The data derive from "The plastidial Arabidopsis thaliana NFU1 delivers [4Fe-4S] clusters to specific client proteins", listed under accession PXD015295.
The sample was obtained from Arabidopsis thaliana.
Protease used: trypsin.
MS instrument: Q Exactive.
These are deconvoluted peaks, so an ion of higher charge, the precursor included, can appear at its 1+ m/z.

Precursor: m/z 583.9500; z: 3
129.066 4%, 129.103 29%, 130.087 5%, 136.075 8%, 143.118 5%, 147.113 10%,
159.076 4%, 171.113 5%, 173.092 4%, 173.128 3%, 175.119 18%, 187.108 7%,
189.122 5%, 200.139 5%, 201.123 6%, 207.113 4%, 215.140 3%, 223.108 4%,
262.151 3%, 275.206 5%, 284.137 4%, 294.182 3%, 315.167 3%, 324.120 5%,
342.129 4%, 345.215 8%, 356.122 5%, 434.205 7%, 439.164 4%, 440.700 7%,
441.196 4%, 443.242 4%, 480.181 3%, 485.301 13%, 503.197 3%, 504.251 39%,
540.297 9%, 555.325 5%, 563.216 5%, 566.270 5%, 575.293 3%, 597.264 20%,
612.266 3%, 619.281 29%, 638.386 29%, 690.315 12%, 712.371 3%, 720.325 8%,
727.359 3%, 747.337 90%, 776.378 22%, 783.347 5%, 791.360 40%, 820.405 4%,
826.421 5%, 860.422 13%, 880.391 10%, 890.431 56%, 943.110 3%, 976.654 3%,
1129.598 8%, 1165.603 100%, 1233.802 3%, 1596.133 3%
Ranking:
#1 KTM[Oxidation]EVDAVIGADGANSR	99%
Mods: oxidation on M3
Cleavages seen: 9 of 16
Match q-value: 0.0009
From protein: Geranylgeranyl diphosphate reductase, chloroplastic (CHLP, Q9CA67)
Species: Arabidopsis thaliana
Measured neutral mass: 1748.828 Da
Annotation: y8 (747.337) | b8 (890.431) | b7 (791.360) | y5 (504.251) | y6 (619.281) | y1 (175.119) | y9 (860.422) | y7 (690.315) | b6 (720.325) | int(AV-CO) (143.118) | int(AV) (171.113) | int(GA) (129.066) | b7-CH4SO (727.359) | y2 (262.151)